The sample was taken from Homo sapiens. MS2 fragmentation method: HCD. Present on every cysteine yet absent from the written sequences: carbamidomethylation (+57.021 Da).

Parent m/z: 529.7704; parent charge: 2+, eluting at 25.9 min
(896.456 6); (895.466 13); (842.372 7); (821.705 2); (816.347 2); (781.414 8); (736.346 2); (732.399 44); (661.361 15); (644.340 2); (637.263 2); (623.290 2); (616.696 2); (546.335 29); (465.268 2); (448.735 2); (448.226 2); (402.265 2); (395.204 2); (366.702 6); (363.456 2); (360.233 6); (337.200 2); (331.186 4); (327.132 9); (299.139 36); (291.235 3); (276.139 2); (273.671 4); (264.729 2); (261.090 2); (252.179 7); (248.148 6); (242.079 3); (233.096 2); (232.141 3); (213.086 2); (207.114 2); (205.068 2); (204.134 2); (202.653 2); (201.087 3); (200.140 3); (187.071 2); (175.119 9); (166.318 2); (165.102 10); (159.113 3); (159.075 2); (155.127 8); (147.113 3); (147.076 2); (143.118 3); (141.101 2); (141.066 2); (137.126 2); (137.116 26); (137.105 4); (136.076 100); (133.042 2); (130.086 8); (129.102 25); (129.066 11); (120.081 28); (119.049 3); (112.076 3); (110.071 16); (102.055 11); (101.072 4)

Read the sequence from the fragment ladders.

Precursor (2+) at m/z 529.7704: neutral mass 1057.526 Da.

From a start of water plus a proton (19.018), the y ions read from the C-terminal end:
y1 175.119: +156.101 = R
y2 232.141: +57.022 = G
y3 360.233: +128.092 = K
y5 546.335: +186.102 = possibly S + V
y6 661.361: +115.026 = D
y7 732.399: +71.038 = A
y8 895.466: +163.067 = Y
Going from the last y ion to the whole peptide (MH+): 163.07 = Y

The steps fix YYAD[186.102 Da]KGR, where a mass stands for residues that they leave open.

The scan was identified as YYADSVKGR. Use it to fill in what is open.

The gap of 186.102 is SV, calculated 186.100.
Calculated mass 1057.519 Da; observed 1057.526 Da.

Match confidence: confident, 99%
Fragment ions: 136.076 imm Y; 159.075 AD-28 internal; 175.119 y1; 187.071 AD internal; 232.141 y2; 273.671 y5^2; 299.139 a2; 327.132 b2; 331.186 y6^2; 360.233 y3; 366.702 y7^2; 546.335 y5; 644.340 y6-17; 661.361 y6; 732.399 y7; 895.466 y8